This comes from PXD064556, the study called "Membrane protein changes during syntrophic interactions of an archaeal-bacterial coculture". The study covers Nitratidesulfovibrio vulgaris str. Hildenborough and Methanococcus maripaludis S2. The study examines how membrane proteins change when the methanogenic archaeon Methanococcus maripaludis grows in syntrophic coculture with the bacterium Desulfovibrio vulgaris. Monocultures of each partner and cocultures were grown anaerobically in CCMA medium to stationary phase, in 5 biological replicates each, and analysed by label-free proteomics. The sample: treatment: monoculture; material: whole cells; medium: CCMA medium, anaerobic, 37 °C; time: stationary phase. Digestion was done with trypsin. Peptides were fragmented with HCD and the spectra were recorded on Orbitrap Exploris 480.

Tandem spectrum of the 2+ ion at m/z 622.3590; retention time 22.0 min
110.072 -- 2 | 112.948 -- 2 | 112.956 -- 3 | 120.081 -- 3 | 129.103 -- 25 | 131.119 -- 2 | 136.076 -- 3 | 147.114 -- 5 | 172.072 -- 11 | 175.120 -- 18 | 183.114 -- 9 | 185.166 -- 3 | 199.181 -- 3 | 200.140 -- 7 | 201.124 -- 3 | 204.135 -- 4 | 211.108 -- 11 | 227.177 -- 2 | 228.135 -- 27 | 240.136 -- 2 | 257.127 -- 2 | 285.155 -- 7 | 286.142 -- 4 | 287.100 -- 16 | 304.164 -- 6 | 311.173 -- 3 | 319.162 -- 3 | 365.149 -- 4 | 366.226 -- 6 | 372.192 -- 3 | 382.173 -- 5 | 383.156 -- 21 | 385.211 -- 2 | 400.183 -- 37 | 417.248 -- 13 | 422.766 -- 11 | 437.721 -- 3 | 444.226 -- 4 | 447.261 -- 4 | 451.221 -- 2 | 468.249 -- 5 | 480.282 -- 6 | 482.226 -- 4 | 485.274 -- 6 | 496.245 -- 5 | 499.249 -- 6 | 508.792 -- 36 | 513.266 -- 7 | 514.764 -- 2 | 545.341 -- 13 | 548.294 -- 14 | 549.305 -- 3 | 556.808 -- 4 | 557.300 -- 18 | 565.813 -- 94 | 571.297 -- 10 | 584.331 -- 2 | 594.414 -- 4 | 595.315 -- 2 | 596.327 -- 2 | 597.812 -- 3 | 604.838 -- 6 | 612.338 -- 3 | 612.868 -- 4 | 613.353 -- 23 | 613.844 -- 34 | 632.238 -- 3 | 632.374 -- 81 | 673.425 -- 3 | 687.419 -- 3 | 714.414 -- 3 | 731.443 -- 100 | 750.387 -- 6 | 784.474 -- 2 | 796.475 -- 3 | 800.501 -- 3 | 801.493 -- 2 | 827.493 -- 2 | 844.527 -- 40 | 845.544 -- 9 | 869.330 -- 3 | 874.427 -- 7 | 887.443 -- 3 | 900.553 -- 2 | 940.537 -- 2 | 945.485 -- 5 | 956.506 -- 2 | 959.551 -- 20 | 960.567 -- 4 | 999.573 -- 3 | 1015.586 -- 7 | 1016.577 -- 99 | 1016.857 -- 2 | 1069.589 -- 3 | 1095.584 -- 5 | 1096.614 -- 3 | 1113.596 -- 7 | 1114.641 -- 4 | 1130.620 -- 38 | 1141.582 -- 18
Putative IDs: {"INGDIVSKLER": "high, 99%"}
Mods: none
Monoisotopic mass: 1242.6932 Da
Error: +8.2 ppm
Explained intensity: 76%
Backbone bonds with an ion: 10 of 10
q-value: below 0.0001
Organism: Methanococcus maripaludis
Measured neutral mass: 1242.703 Da
Residues whose order the peaks leave open: none
Ion assignments: 172.072 internal NG, 175.120 y1, 200.140 a2, 211.108 b2-NH3, 228.135 b2, 285.155 b3, 286.142 internal GDI, 287.100 internal NGD, 304.164 y2, 366.226 y6++, 372.192 a4, 382.173 b4-H2O, 383.156 b4-NH3, 385.211 internal GDIV, 400.183 b4, 417.248 y3, 422.766 y7++, 480.282 y8++, 485.274 a5, 496.245 b5-NH3, 508.792 y9++, 513.266 b5, 545.341 y4, 556.808 y10-H2O++, 557.300 y10-NH3++, 565.813 y10++, 595.315 b6-NH3, 612.338 b6, 613.353 parent-H2O++, 613.844 parent-NH3++, 632.374 y5, 714.414 y6-NH3, 731.443 y6, 827.493 y7-NH3, 844.527 y7, 959.551 y8, 1016.577 y9, 1069.589 b10, 1113.596 y10-NH3, 1130.620 y10